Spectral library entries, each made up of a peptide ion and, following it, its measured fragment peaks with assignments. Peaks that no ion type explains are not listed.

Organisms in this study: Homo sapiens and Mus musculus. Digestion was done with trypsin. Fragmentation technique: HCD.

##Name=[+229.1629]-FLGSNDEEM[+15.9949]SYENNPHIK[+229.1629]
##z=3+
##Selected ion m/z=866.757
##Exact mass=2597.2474
110.071  7% <imm H>
136.075  20% <imm Y>
207.124  12% <int. PH-CO>
223.108  5% <int. SY-CO>
223.155  5% <int. HI-CO>
230.170  100% <whole tag>
235.118  33% <int. PH>
251.102  5% <int. SY>
251.152  5% <int. HI>
293.112  5% <int. YE>
313.713  25% <y3^2>
349.244  14% <a1>
362.239  20% <y4^2>
376.275  87% <y1>
377.237  34% <b1>
467.767  6% <y6-NH3^2>
489.358  96% <y2>
490.325  17% <b2>
531.795  4% <y7-H2O^2>
547.341  16% <b3>
626.416  34% <y3>
634.371  13% <b4>
723.468  63% <y4>
748.413  13% <b5>
863.440  46% <b6>
951.559  5% <y6>
964.486  9% <a7>
992.480  36% <b7>
1121.523  27% <b8>
1204.562  7% <b9-CH4SO>
1268.565  5% <b9>
1291.592  5% <b10-CH4SO>
ID confidence: 99%

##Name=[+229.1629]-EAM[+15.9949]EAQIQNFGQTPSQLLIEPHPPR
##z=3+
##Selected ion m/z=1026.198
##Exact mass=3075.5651
120.080  17% <imm F>
175.118  28% <y1>
230.169  65% <whole tag>
242.149  18% <int. QI>
262.117  11% <int. NF>
287.133  13% <int. GQT>
295.140  12% <int. PSQ-H2O>
313.151  24% <int. PSQ>
352.196  17% <y3-NH3>
369.224  71% <y3>
426.234  17% <int. PSQL>
430.246  16% <b2>
577.284  16% <b3>
603.336  87% <y5>
642.325  17% <b4-CH4SO>
706.326  36% <b4>
713.368  18% <b5-CH4SO>
732.376  23% <y6>
777.362  35% <b5>
841.425  44% <b6-CH4SO>
845.458  18% <y7>
905.419  100% <b6>
954.509  14% <b7-CH4SO>
958.541  27% <y8>
1018.511  43% <b7>
1071.616  17% <y9>
1146.546  15% <b8>
1383.769  79% <y12>
1669.874  14% <y15>
ID confidence: 99%

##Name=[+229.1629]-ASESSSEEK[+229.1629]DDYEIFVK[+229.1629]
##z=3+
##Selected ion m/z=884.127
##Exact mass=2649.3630
120.081  5% <imm F>
230.170  100% <whole tag>
273.212  10% <a1>
301.207  13% <b1>
376.275  54% <y1>
388.239  7% <b2>
475.344  16% <y2>
489.284  5% <a3>
517.282  15% <b3>
604.309  6% <b4>
622.411  29% <y3>
691.339  5% <b5>
697.358  7% <b9^2>
735.498  14% <y4>
754.875  20% <b10^2>
807.959  5% <y9^2>
812.387  49% <b11^2>
864.541  8% <y5>
878.124  7% <p-H2O^3>
893.927  5% <b12^2>
907.412  8% <b7>
958.440  39% <b13^2>
1014.981  21% <b14^2>
1027.595  22% <y6>
1036.463  11% <b8>
1088.516  17% <b15^2>
1138.060  9% <b16^2>
1142.630  10% <y7>
1175.589  7% <y16^2>
ID confidence: 99%

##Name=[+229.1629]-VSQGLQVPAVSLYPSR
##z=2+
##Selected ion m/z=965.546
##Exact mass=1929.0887
136.075  4% <imm Y>
169.096  7% <int. PA>
175.118  15% <y1>
185.091  6% <int. PS>
230.169  100% <whole tag>
268.165  10% <int. VPA>
299.171  5% <int. QGL>
301.243  39% <a1>
329.238  41% <b1>
342.177  23% <y3-NH3>
355.198  5% <int. PAVS>
359.204  18% <y3>
416.271  14% <b2>
505.241  6% <y4-NH3>
516.331  8% <a3>
522.271  6% <y4>
544.326  13% <b3>
601.351  22% <b4>
686.441  10% <a5>
714.434  18% <b5>
814.498  8% <a6>
842.492  36% <b6>
941.561  34% <b7>
989.536  34% <y9>
1088.603  8% <y10>
1216.674  6% <y11>
1386.765  5% <y13>
1601.855  8% <y15>
ID confidence: 90%

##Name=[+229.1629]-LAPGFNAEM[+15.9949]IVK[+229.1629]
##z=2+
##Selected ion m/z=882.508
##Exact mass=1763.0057
120.080  10% <imm F>
230.169  100% <whole tag>
315.258  32% <a1>
343.253  73% <b1>
376.275  39% <y1>
386.296  14% <a2>
414.291  60% <b2>
475.342  15% <y2>
588.427  7% <y3>
671.465  17% <y4-CH4SO>
715.436  5% <b5>
718.428  6% <y4-NH3>
800.506  6% <y5-CH4SO>
829.476  11% <b6>
850.507  70% <p-CH4SO^2>
871.541  7% <y6-CH4SO>
873.500  5% <p-H2O^2>
900.504  4% <b7>
985.585  5% <y7-CH4SO>
1001.556  4% <a8>
1029.561  6% <b8>
1286.721  29% <y10-CH4SO>
1350.718  8% <y10>
1357.757  9% <y11-CH4SO>
1421.755  10% <y11>
ID confidence: 99%

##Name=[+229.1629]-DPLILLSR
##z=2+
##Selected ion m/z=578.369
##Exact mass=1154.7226
158.091  9% <y1-NH3>
175.118  31% <y1>
183.149  3% <int. PL-CO>
211.144  4% <int. PL>
230.169  29% <whole tag>
245.124  11% <y2-NH3>
324.229  8% <int. PLI>
345.196  67% <b1>
358.209  4% <y3-NH3>
437.313  5% <int. PLIL>
442.247  6% <b2>
471.292  4% <y4-NH3>
488.321  6% <y4>
555.331  22% <b3>
569.362  15% <p-H2O^2>
601.399  4% <y5>
640.420  5% <a4>
668.416  36% <b4>
781.499  33% <b5>
793.526  5% <y7-H2O>
794.504  5% <y7-NH3>
811.537  100% <y7>
894.587  5% <b6>
ID confidence: 99%